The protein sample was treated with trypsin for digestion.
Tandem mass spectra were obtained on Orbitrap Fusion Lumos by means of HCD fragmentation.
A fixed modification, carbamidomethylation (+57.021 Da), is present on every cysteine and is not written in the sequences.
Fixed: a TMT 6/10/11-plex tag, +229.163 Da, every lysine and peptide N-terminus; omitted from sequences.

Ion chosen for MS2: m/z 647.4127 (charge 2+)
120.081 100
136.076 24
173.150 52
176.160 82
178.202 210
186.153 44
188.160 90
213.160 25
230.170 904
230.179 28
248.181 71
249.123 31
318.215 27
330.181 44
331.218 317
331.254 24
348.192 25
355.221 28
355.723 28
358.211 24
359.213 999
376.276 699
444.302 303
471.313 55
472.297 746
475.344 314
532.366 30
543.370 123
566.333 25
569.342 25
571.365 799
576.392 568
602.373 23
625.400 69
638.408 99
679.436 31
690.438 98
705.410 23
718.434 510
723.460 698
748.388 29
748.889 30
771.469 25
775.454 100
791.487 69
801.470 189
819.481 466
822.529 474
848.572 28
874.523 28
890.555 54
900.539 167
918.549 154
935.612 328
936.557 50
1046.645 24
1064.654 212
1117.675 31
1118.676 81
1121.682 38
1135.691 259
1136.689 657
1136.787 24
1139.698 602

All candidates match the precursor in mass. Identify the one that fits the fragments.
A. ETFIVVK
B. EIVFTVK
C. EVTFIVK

The answer is EIVFTVK, option B. Tally of matched b and y ions: 6 for A, 12 for B and 6 for C.

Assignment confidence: 99%
Ions assigned: y1 at 376.276 | y2 at 475.344 | y3 at 576.392 | y4 at 723.460 | y5 at 822.529 | y6 at 935.612 | b1 at 359.213 | b2 at 472.297 | b3 at 571.365 | b4 at 718.434 | b5 at 819.481 | b6 at 918.549 | b5-H2O at 801.470 | b6-H2O at 900.539 | a1 at 331.218 | a2 at 444.302 | a3 at 543.370 | a4 at 690.438 | a5 at 791.487 | a6 at 890.555 | p-H2O²⁺ at 638.408 | int IV at 213.160 | int FT at 249.123 | int VFT-H2O at 330.181 | int VFT at 348.192 | Imm-F at 120.081 | whole tag at 230.170